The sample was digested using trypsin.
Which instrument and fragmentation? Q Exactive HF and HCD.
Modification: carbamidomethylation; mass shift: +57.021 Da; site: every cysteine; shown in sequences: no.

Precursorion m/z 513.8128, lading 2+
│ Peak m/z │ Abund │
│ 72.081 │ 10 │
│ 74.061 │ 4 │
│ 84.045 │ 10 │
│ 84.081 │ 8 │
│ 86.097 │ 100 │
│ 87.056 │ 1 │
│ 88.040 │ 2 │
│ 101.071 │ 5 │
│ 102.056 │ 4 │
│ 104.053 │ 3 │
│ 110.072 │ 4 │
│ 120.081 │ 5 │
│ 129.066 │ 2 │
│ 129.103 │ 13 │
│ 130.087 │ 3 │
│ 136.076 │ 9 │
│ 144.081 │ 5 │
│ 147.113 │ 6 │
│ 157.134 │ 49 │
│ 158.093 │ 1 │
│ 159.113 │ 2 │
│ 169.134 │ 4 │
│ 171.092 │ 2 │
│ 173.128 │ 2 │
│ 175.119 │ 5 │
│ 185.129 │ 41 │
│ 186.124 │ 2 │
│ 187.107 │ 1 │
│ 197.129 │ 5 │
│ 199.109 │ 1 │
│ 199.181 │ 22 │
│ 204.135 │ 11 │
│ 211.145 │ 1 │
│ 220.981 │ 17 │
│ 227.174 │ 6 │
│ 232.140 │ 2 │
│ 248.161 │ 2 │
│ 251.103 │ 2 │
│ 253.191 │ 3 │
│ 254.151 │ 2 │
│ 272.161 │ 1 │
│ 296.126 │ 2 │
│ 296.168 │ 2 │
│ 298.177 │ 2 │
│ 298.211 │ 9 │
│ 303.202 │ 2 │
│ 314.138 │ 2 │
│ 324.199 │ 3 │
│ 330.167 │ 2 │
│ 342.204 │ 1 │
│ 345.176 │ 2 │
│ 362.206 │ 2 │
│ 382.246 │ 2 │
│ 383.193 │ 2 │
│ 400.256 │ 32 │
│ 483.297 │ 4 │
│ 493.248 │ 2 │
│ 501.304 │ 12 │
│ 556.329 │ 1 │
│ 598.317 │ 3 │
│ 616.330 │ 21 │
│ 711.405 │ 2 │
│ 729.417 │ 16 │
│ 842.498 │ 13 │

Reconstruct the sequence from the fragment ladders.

The precursor is at m/z 513.8128, its charge is 2+, and its neutral mass is 1025.611 Da.

Starting from water plus a proton (19.018), the y series reads from the C-terminus:
y1 147.113: +128.095 = K
y2 204.135: +57.022 = G
y3 303.202: +99.067 = V
y4 400.256: +97.054 = P
y5 501.304: +101.048 = T
y6 616.330: +115.026 = D
y7 729.417: +113.087 = L/I
y8 842.498: +113.081 = L/I
Final y -> MH+: 184.12 = possibly A + L/I

b series read N-terminus first; origin at a proton (1.007):
b2 185.129: +184.122 = possibly A + L/I
b3 298.211: +113.082 = L/I

So far the sequence reads [184.122]LLDTPVGK, with masses in place of the unread parts. L is written for L/I.

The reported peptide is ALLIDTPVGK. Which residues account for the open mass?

AL accounts for the 184.122 gap (calc. 184.121).
Whole peptide: calculated 1025.612 Da, measured 1025.611.

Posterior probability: 0.99
Fragment assignments: 72.081 (imm V), 74.061 (imm T), 84.081 (imm K-NH3), 86.097 (imm L/I), 88.040 (imm D), 129.103 (y1-H2O), 130.087 (y1-NH3), 147.113 (y1), 157.134 (a2), 169.134 (PV-CO internal), 185.129 (b2), 186.124 (y2-H2O), 187.107 (y2-NH3), 197.129 (PV internal), 199.109 (TP internal), 199.181 (LL-CO internal), 204.135 (y2), 227.174 (LL internal), 254.151 (PVG internal), 296.126 (DTP-H2O internal), 298.177 (TPV internal), 298.211 (b3), 303.202 (y3), 314.138 (DTP internal), 330.167 (IDT internal), 342.204 (LID internal), 382.246 (y4-H2O), 400.256 (y4), 483.297 (y5-H2O), 501.304 (y5), 598.317 (y6-H2O), 616.330 (y6), 711.405 (y7-H2O), 729.417 (y7), 842.498 (y8)